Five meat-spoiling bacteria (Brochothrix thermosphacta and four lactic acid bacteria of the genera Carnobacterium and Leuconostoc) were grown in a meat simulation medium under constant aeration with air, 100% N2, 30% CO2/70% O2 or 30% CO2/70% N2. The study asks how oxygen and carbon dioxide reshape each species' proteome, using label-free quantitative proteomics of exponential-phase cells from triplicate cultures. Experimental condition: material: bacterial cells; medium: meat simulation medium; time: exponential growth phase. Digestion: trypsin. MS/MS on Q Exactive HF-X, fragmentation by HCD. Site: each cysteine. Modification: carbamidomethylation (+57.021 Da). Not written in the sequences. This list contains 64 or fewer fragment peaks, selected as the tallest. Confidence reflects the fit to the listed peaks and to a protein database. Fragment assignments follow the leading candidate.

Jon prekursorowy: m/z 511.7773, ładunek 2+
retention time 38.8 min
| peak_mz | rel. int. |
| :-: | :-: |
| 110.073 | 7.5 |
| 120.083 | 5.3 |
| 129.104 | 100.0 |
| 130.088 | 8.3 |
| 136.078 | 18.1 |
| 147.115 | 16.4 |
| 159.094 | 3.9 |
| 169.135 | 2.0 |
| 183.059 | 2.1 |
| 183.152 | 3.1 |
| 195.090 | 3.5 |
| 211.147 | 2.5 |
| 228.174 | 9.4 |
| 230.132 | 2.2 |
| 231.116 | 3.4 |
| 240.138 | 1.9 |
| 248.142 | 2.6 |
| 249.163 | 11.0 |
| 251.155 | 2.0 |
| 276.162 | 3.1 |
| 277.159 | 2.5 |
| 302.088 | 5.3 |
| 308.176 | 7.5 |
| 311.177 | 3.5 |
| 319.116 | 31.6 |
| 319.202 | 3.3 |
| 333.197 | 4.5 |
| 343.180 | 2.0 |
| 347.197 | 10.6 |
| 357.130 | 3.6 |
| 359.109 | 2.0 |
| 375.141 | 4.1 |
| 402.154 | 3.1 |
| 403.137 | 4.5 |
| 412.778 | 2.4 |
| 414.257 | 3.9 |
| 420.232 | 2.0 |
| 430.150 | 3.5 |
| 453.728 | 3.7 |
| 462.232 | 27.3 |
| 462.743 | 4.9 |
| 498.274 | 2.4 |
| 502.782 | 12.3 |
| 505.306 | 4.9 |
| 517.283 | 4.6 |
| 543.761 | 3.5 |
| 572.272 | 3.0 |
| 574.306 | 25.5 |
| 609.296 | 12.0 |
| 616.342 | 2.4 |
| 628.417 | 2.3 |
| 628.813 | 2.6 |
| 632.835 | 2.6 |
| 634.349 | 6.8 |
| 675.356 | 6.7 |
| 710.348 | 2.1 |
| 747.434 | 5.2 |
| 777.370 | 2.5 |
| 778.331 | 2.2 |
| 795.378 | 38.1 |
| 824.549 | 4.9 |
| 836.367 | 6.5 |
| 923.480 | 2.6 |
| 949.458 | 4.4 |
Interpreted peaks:
- 120.08: Imm-F
- 129.10: y1-H2O
- 130.09: y1-NH3
- 147.12: y1
- 159.09: Imm-W
- 211.15: b2-NH3
- 228.17: b2
- 276.16: y2
- 347.20: y3
- 414.26: b3
- 453.73: y7-NH3++
- 609.30: y5
- 777.37: y6-H2O
- 795.38: y6
- 923.48: y7
Match: VKWFN[Deamidated]AEK (98%)
Modifications: deamidation on N5
Error: +16.4 ppm
Bonds covered: 6 of 7
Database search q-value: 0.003
Observed mass: 1021.540 Da
Residues the ladder does not order: F4-N5